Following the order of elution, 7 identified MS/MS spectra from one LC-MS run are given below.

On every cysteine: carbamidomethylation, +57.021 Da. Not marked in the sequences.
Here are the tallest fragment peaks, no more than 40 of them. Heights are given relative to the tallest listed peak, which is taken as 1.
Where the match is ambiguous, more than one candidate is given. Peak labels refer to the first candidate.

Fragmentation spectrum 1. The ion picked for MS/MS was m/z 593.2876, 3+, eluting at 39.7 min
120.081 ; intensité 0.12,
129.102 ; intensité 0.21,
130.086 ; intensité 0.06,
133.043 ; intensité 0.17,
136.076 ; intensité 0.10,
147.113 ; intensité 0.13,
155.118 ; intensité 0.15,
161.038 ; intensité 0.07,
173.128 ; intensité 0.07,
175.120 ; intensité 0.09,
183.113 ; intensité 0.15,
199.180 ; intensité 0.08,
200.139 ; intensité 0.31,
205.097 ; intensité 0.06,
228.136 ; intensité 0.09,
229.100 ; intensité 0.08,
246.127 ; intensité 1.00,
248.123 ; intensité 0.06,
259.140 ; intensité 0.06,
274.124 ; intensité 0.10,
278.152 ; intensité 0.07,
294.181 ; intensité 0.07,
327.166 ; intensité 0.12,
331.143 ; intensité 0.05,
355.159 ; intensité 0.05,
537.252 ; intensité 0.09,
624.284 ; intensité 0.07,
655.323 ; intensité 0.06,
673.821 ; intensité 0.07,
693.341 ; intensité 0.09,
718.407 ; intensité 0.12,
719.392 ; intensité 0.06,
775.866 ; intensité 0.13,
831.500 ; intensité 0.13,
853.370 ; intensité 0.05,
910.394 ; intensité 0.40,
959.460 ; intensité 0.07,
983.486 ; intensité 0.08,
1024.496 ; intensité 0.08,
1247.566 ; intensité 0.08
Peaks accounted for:
147.113: y1
294.181: y2
1247.566: y10
624.284: y10^2
673.821: y11^2
775.866: y13^2
228.136: b2
129.102: y1-H2O
130.086: y1-NH3
200.139: a2
120.081: imm. F
Suggested sequence: NLGFVGEETHERDFK (0.90)
Backbone bonds with an ion: 5 of 14
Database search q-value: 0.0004
Organism: Fervidobacterium pennivorans
Order not shown by the fragments: N1-L2, G3-F4, G6-D13
Probably mixed in: CIGCGVCVMK/2 at m/z 592.26, with b2 274.124, y2 278.152, b3 331.143, y4 537.252, y6 693.341, y7 853.370, y8 910.394

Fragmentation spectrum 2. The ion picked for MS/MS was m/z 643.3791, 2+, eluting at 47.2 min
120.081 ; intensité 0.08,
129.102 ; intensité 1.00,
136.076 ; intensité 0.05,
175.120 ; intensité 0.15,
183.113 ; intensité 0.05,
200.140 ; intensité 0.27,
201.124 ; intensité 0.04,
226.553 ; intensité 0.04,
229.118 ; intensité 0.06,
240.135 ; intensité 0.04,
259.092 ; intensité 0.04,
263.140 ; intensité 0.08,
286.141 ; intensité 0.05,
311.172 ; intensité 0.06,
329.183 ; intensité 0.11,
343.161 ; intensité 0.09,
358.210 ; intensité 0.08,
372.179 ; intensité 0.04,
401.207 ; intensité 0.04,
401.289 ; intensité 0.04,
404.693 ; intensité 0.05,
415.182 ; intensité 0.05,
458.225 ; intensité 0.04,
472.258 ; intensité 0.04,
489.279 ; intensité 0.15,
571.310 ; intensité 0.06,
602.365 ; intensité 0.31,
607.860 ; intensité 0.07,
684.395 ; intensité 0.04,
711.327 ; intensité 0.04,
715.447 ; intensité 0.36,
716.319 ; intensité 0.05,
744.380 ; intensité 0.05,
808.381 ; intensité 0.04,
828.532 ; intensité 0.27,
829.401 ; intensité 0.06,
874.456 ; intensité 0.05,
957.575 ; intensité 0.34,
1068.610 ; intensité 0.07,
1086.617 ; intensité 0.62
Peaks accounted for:
175.120: y1
489.279: y4
602.365: y5
715.447: y6
828.532: y7
957.575: y8
1086.617: y9
607.860: y10^2
200.140: b2
329.183: b3
458.225: b4
571.310: b5
684.395: b6
1068.610: y9-H2O
183.113: b2-NH3
311.172: b3-H2O
201.124: internal-IS
259.092: internal-EE
372.179: internal-EEL
Suggested sequence: AKEELIISNLR (0.99)
Backbone bonds with an ion: 8 of 10
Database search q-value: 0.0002
Organism: Fervidobacterium pennivorans
Order not shown by the fragments: S8-L10
Probably mixed in: IDNLLDENPNK/2 at m/z 642.83, with b2 229.118, b3 343.161, y3 358.210, y6 716.319, y7 829.401

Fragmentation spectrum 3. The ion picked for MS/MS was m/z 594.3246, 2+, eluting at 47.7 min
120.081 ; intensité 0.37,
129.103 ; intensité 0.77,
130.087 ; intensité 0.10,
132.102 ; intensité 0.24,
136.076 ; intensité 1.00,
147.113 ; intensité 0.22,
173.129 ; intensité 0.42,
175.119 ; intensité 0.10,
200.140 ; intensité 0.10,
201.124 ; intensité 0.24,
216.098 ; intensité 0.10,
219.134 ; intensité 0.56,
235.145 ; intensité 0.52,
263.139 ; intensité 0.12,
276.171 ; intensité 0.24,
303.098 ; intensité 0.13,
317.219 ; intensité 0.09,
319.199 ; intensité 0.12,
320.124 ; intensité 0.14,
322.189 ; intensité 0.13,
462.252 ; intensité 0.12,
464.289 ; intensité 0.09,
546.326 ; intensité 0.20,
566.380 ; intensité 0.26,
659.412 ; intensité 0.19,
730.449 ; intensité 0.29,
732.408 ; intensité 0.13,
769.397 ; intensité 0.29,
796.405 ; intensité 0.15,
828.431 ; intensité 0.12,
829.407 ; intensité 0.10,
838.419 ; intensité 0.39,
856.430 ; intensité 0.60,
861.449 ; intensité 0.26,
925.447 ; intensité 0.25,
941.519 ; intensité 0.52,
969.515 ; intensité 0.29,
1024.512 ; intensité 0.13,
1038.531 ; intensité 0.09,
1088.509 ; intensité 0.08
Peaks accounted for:
132.102: y1
219.134: y2
769.397: b7
856.430: b8
969.515: b9
201.124: y2-H2O
838.419: b8-H2O
1038.531: b10-H2O
828.431: a8
941.519: a9
Suggested sequence: RLQANGESISI (0.90)
Backbone bonds with an ion: 4 of 10
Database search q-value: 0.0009
Organism: Fervidobacterium pennivorans
Order not shown by the fragments: R1-E7
Probably mixed in: GATNLAIGAVTAK/2 at m/z 593.85, with y1 147.113, y3 319.199, y6 546.326, y7 659.412, y8 730.449

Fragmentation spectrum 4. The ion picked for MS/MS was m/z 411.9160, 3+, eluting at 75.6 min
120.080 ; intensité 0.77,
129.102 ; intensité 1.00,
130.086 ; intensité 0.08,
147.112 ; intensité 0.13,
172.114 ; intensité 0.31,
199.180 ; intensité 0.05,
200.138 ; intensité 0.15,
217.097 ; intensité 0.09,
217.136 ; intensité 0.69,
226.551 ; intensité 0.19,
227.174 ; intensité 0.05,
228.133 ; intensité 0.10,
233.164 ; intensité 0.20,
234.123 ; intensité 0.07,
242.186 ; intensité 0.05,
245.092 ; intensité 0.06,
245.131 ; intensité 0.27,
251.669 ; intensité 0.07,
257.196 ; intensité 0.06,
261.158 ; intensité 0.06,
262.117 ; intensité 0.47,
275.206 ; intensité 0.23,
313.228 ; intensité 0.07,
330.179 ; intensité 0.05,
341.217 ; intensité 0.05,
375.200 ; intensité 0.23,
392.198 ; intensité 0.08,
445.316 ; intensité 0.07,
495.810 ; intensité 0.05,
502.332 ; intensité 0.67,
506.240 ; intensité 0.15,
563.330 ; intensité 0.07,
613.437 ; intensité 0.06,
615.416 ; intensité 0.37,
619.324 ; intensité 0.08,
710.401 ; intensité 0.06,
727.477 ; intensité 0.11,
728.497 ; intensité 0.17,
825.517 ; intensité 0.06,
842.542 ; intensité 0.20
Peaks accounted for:
147.112: y1
275.206: y2
502.332: y5
251.669: y5^2
615.416: y6
728.497: y7
842.542: y8
245.131: b2
392.198: b3
506.240: b4
619.324: b5
129.102: y1-H2O
130.086: y1-NH3
257.196: y2-H2O
825.517: y8-NH3
217.136: a2
199.180: internal-IL-CO
200.138: internal-NI-CO
227.174: internal-IL
228.133: internal-NI
233.164: internal-LF-CO
234.123: internal-FN-CO
242.186: internal-IK
261.158: internal-LF
262.117: internal-FN
341.217: internal-NIL
375.200: internal-LFN
120.080: imm. F
Suggested sequence: MLFNILGGIKK (0.99)
Backbone bonds with an ion: 7 of 10
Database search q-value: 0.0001
Organism: Fervidobacterium pennivorans
Order not shown by the fragments: M1-L2, G7-I9

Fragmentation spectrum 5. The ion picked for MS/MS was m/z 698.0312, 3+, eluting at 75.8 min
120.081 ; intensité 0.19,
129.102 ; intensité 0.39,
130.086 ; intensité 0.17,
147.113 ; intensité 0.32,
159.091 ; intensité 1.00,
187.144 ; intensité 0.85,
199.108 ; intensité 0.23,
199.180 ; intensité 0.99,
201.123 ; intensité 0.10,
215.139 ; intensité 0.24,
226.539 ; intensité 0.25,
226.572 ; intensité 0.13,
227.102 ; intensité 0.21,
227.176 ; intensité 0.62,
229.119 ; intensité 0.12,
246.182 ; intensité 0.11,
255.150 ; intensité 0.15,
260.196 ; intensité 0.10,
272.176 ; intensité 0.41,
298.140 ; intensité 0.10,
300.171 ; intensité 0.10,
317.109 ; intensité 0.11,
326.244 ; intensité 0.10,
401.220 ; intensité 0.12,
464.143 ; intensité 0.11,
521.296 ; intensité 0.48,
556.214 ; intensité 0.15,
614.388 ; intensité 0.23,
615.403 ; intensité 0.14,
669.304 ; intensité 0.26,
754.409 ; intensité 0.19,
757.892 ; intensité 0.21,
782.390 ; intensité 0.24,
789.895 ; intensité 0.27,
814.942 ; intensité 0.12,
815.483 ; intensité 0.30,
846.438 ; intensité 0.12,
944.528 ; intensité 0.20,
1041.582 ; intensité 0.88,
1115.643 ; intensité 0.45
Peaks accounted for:
147.113: y1
246.182: y2
614.388: y6
1115.643: y10
789.895: y14^2
846.438: y15^2
215.139: b2
401.220: b3
129.102: y1-H2O
130.086: y1-NH3
757.892: y14-CH4SO^2
187.144: a2
317.109: internal-SDN
464.143: internal-SDNM(+15.99)
120.081: imm. F
159.091: imm. W
Suggested sequence: TLWISDNM(+15.99)PEFKPSALVK (0.90)
Backbone bonds with an ion: 7 of 17
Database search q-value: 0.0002
Organism: Fervidobacterium pennivorans
Order not shown by the fragments: T1-L2, S5-M8, P9-K12, P13-L16

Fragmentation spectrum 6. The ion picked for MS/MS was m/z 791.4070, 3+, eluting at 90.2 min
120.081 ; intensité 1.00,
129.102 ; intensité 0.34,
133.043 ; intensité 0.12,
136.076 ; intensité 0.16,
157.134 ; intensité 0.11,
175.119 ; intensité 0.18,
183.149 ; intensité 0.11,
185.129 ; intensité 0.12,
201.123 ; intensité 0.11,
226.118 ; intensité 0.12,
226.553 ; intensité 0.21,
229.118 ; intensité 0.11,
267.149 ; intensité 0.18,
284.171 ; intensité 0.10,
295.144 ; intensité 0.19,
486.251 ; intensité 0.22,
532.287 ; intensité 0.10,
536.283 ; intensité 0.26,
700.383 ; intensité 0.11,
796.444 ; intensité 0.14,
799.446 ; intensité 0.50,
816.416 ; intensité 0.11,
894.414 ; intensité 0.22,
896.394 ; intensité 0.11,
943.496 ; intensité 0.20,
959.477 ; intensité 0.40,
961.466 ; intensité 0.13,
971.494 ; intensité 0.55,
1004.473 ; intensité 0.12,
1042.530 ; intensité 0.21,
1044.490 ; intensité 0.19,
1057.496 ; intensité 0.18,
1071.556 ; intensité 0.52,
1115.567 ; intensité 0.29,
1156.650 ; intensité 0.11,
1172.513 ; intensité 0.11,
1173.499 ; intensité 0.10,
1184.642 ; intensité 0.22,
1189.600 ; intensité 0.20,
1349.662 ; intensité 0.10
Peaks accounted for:
175.119: y1
799.446: y6
959.477: y7
1115.567: y9
1349.662: y11
226.118: b2-H2O
120.081: imm. F
133.043: imm. C(cam)
Suggested sequence: DKSVTPIGPQSFGVCPELVWR (0.90)
Backbone bonds with an ion: 5 of 20
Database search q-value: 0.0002
Organism: Fervidobacterium pennivorans
Order not shown by the fragments: D1-Q10, S11-F12, G13-V14, P16-W20

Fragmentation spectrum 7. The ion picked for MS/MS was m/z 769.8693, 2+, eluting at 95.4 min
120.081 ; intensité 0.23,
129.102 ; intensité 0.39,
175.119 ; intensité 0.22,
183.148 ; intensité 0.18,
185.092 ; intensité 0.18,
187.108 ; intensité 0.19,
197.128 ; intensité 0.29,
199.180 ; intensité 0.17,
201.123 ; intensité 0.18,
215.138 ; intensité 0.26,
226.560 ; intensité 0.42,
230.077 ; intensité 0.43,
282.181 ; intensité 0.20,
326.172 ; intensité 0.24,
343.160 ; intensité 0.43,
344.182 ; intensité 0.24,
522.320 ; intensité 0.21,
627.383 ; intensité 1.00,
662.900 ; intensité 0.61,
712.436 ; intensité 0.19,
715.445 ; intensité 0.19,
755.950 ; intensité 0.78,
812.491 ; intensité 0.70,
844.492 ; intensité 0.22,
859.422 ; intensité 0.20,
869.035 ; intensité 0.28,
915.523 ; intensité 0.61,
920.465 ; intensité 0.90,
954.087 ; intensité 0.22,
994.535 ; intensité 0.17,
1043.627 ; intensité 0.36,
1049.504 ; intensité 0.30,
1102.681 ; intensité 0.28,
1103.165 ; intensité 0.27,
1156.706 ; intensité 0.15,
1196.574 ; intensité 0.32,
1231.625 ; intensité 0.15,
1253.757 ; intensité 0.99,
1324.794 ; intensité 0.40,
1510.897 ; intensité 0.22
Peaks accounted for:
175.119: y1
920.465: y7
1049.504: y8
1196.574: y9
230.077: b2
343.160: b3
120.081: imm. F
Suggested sequence: NDLFEPFMELQR (0.90)
Backbone bonds with an ion: 5 of 11
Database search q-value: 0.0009
Organism: Fervidobacterium pennivorans
Order not shown by the fragments: N1-D2, P6-Q11

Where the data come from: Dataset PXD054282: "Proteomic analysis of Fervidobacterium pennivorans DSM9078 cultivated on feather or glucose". The origin of the sample is Fervidobacterium pennivorans DSM 9078. Sample details: strain: DSM 9078; genome: CP003260. The protease used was trypsin. Spectra were acquired on Orbitrap Exploris 480.